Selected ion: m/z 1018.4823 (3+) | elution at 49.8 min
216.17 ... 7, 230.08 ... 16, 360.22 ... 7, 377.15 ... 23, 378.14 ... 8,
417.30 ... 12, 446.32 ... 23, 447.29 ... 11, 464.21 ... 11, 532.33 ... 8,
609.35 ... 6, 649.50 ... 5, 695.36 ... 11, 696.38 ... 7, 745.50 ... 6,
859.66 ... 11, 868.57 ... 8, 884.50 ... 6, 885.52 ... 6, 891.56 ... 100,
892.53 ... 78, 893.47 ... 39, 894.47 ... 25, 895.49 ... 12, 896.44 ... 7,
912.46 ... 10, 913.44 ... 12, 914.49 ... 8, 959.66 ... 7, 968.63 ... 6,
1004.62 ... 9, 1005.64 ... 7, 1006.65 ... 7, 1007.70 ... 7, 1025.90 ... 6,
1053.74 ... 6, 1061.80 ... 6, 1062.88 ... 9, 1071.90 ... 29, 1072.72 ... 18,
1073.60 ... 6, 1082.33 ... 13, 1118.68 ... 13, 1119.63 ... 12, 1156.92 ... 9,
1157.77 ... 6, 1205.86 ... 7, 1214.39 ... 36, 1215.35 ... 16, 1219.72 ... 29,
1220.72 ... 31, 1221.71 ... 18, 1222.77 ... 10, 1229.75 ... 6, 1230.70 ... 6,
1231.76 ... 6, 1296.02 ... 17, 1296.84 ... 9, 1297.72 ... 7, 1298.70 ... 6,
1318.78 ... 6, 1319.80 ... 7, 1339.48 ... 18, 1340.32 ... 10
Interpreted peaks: nothing assigned
Candidate peptides: no confident match
Neutral mass: 3052.425 Da

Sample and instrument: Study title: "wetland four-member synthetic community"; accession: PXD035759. Cleaved with trypsin. Instrument: LTQ Orbitrap Elite, HCD. Fragments were measured at unit resolution, so match them within 0.5 m/z.